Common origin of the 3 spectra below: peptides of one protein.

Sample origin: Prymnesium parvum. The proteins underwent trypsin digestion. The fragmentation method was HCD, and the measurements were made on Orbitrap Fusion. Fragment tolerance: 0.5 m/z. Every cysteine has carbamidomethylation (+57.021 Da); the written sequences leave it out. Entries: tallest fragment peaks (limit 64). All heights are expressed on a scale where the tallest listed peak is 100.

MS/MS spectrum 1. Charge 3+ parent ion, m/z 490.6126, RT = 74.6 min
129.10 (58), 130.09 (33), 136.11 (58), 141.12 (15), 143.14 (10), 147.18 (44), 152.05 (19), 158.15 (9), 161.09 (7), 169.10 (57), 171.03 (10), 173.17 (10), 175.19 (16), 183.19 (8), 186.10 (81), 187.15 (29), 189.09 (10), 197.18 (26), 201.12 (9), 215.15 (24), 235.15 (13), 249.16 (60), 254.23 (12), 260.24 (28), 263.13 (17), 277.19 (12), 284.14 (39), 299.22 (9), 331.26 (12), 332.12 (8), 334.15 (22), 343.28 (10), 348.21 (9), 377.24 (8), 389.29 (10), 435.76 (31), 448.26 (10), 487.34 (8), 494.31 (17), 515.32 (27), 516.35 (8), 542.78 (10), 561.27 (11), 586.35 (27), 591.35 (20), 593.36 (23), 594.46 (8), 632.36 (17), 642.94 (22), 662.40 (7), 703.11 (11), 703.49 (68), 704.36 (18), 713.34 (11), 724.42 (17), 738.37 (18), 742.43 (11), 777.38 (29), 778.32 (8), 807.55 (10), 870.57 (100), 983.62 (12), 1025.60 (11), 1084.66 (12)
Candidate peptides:
#1 GQLSTLPLRDLEK | 99%
Annotated peaks: y1 (147.18), y3 (389.29), y7 (870.57), y7++ (435.76), y8 (983.62), y9 (1084.66), y9++ (542.78), y10++ (586.35), y11++ (642.94), b2 (186.10), b3 (299.22), b5 (487.34), b12++ (662.40), y1-H2O (129.10), b2-NH3 (169.10), a2 (158.15)

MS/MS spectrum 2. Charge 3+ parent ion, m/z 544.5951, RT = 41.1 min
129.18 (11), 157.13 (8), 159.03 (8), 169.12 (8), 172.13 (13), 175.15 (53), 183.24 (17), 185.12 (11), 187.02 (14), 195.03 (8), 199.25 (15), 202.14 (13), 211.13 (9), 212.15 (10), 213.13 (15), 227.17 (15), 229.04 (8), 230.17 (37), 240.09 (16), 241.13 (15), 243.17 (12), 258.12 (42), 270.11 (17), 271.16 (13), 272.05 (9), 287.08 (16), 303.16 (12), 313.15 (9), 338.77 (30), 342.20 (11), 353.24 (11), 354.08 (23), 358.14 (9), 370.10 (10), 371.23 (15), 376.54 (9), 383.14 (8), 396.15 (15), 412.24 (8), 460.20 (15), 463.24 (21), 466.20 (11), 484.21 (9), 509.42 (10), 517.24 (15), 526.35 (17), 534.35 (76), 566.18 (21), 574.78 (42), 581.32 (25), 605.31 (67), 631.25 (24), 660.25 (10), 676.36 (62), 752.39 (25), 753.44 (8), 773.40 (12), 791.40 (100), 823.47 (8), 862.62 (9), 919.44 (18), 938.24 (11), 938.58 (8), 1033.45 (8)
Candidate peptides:
#1 QELLDNGADAAACKR | 99%
Annotated peaks: y1 (175.15), y3 (463.24), y4 (534.35), y5 (605.31), y6 (676.36), y6++ (338.77), y7 (791.40), y7++ (396.15), y9 (919.44), y9++ (460.20), y10 (1033.45), y11++ (574.78), y12++ (631.25), b2 (258.12), b3 (371.23), b4 (484.21), y1-H2O (157.13), y7-H2O (773.40), b2-H2O (240.09), b3-H2O (353.24), b5-H2O (581.32), b8-H2O (823.47), b8-H2O++ (412.24), a2 (230.17), y2 or y5++ (303.16), y10++ or y4-NH3 (517.24), y14++ or b7-H2O (752.39)

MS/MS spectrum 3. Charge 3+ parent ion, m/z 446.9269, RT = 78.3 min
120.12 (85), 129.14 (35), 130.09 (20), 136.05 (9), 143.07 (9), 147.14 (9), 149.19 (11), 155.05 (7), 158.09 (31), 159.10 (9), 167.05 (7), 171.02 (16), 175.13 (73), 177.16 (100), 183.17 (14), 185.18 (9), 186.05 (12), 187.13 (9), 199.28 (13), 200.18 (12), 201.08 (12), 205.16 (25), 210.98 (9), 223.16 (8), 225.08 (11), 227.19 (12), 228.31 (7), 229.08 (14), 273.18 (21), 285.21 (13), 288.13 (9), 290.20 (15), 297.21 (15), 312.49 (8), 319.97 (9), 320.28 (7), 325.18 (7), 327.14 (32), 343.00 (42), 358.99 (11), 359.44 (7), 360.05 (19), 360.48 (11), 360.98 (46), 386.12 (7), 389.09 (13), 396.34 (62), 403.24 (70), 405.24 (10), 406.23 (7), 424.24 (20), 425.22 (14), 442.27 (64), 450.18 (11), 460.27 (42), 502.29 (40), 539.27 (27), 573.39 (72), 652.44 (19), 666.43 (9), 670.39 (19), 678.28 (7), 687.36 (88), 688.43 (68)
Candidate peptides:
#1 KVVDPINAVLDR | 99%
Annotated peaks: y1 (175.13), y2 (290.20), y3 (403.24), y4 (502.29), y5 (573.39), y6 (687.36), b4 (442.27), b5 (539.27), b6 (652.44), y3-NH3 (386.12), y6-NH3 (670.39), b4-H2O (424.24), b6++ or b3 (327.14)

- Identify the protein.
  Acetyl-CoA carboxylase (AB1Y20_014521, A0AB34IBJ9).